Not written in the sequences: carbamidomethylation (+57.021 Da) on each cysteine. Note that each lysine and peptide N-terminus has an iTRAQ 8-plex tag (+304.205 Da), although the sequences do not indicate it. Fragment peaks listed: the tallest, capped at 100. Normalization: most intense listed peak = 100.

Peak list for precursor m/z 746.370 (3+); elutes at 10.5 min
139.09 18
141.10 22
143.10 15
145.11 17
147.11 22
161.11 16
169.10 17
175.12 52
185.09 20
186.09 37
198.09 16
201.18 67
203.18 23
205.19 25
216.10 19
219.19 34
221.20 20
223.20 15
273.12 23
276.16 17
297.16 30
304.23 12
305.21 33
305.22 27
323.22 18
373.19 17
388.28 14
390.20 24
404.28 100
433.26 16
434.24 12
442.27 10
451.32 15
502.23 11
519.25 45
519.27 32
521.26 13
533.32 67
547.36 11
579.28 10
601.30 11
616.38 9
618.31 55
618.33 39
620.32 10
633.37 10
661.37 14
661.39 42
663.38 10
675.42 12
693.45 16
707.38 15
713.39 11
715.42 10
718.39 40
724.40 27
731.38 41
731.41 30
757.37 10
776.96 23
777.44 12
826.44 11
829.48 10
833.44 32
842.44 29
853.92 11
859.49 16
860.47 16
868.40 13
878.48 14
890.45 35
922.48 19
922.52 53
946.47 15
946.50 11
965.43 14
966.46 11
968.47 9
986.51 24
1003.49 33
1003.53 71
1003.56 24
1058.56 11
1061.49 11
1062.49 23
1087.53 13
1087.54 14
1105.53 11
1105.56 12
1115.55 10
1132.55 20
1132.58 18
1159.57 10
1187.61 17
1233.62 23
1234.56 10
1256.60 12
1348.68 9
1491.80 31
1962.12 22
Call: VEQGN[Deamidated]GNTEGSQLVENTR
Probability: 0.98
Alternatives: none close
PTMs: deamidation on N5 | Chemical formula: C83[13C]7H149N28[15N]O37 | Calculated mass: 2236.0874 Da | Share of listed intensity explained: 33% | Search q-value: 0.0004 | From protein: SLH domain-containing protein (Ahy_A05g021956, A0A445CZ55) | Residues: 152-169 | Observed mass: 2236.088 Da | Order taken from the database: S11-Q12, L13-V14
Fragment annotation: b1 = 404.28; y9 = 1003.53; b2 = 533.32; y1 = 175.12; y4 = 519.25; b3 = 661.39; b4 = 718.39; b6 = 890.45; b5 = 833.44; y6 = 731.41; y7-NH3 = 842.44; y3 = 390.20; y11 = 1233.62; y10 = 1132.55; y2 = 276.16; y3-NH3 = 373.19; b8-H2O = 1087.53; b8 = 1105.56; y5-NH3 = 601.30; y6-H2O = 713.39; y4-NH3 = 502.23; y8 = 946.50; b9 = 1234.56; y10-NH3 = 1115.55

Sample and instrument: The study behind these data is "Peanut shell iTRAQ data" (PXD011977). Source organism: Arachis hypogaea. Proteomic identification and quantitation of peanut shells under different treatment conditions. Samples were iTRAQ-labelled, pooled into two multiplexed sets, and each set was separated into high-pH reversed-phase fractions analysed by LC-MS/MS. Digestion: trypsin. What were the spectra measured on? TripleTOF 5600.